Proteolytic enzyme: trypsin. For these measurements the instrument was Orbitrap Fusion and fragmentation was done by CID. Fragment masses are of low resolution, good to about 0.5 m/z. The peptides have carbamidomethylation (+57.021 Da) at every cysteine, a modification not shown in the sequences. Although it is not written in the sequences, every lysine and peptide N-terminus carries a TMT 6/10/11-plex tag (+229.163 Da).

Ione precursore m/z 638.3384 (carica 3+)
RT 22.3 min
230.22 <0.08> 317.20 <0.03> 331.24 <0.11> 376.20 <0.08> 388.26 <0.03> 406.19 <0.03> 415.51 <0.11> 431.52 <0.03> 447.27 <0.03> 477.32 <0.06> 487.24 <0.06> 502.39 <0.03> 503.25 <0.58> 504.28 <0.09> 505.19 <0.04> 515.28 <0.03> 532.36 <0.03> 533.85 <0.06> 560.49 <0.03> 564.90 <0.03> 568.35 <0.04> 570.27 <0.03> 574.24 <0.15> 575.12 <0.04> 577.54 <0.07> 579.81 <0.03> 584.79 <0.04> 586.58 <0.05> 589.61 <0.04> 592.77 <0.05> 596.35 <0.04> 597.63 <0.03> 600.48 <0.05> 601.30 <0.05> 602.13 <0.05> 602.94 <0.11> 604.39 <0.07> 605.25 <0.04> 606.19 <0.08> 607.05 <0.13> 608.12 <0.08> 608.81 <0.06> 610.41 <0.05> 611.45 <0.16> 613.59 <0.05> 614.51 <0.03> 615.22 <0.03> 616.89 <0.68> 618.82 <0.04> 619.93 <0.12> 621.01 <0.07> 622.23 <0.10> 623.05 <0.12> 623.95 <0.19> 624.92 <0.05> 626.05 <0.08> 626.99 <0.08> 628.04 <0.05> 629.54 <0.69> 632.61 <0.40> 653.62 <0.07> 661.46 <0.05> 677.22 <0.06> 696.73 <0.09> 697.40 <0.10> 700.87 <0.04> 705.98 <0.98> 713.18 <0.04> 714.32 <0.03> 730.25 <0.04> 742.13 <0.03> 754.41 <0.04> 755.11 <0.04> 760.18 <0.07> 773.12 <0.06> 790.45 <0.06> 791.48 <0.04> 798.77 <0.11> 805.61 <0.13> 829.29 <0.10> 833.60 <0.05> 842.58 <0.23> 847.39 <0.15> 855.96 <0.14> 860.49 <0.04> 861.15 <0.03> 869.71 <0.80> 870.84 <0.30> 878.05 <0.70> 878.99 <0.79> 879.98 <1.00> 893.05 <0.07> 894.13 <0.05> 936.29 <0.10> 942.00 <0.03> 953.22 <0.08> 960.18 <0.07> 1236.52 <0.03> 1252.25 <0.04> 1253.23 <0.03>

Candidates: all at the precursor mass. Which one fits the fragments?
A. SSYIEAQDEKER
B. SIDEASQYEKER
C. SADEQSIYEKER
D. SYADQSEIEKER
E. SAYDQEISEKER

C

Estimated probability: 0.99
Assigned peaks:
b1 317.20
y3(2+) 331.24
b2 388.26
b3 503.25
b3 13C 504.28
y6(2+) 533.85
y7(2+) 577.54
p-H2O(3+) 632.61
y3 661.46
y9(2+) 705.98
y4 790.45
y4 13C 791.48
y11(2+) 798.77
b10(2+) 805.61
b6-H2O 829.29
b6 847.39
b11(2+) 869.71